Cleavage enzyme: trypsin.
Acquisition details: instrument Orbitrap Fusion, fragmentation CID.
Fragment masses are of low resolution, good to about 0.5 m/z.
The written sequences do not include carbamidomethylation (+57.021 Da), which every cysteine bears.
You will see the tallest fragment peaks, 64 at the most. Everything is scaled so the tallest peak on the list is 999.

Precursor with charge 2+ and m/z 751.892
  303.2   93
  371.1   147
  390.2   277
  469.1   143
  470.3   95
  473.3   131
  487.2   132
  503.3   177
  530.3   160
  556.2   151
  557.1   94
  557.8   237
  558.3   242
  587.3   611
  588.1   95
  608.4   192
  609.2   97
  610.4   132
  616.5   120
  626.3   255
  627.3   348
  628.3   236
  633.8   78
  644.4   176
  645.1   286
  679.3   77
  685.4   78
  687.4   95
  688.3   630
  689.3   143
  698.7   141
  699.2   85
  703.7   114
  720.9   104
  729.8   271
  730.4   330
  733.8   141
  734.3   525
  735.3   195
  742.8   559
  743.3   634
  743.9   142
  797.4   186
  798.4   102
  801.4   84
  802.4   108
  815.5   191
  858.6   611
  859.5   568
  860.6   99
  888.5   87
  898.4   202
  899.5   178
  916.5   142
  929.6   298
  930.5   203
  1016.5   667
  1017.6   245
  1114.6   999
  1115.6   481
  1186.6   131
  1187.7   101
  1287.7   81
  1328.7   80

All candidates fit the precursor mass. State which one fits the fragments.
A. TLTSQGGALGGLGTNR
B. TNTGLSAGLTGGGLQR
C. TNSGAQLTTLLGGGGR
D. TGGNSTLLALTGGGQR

Choice B, TNTGLSAGLTGGGLQR. Ion types: b and y; matched: 7 for A, 17 for B, 5 for C and 7 for D.

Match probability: 99%
Assigned peaks:
303.2 → y2
473.3 → y4
530.3 → y5
587.3 → y6
688.3 → y7
801.4 → y8
858.6 → y9
929.6 → y10
1016.5 → y11
1186.6 → y13
1287.7 → y14
644.4 → y14++
487.2 → b5
645.1 → b7
815.5 → b9
916.5 → b10
1328.7 → b15
469.1 → b5-H2O
556.2 → b6-H2O
627.3 → b7-H2O
685.4 → b8-NH3
797.4 → b9-H2O
898.4 → b10-H2O
743.3 → p-H2O++
689.3 → y7 iso1
930.5 → y10 iso1
1017.6 → y11 iso1
1187.7 → y13 iso1